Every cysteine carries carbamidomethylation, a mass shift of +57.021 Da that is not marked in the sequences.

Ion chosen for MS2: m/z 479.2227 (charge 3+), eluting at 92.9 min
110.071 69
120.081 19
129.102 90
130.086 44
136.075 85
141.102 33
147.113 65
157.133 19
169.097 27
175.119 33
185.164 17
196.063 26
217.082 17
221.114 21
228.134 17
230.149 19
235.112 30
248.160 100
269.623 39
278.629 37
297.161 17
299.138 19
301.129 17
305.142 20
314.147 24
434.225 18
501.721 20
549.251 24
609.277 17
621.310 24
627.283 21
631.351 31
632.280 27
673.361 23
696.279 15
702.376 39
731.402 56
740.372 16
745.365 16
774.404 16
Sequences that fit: {"PAYHSALM(ox)DADTK": "99%"}
Modifications: oxidation on M8
Chemical formula: C61H94N16O22S
Bonds covered: 9 of 12
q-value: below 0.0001
Order not fixed by the main ion series: P1-A2, Y3-H4, A10-D11
Peaks accounted for:
* 110.071 = imm. H
* 129.102 = y1-18
* 130.086 = y1-17
* 136.075 = imm. Y
* 141.102 = a2
* 147.113 = y1
* 169.097 = b2
* 217.082 = int. DT
* 230.149 = y2-18
* 235.112 = b4^2
* 248.160 = y2
* 269.623 = b5-18^2
* 278.629 = b5^2
* 301.129 = int. YH
* 305.142 = b6-18^2
* 314.147 = b6^2
* 434.225 = y4
* 501.721 = b9^2
* 549.251 = y5
* 609.277 = b6-18
* 627.283 = b6
* 696.279 = y6
* 740.372 = b7

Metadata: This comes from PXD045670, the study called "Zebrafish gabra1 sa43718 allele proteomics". Organism(s): Danio rerio. Experimental condition: material: whole brain homogenate. Digestion: trypsin. Source instrument: Q Exactive.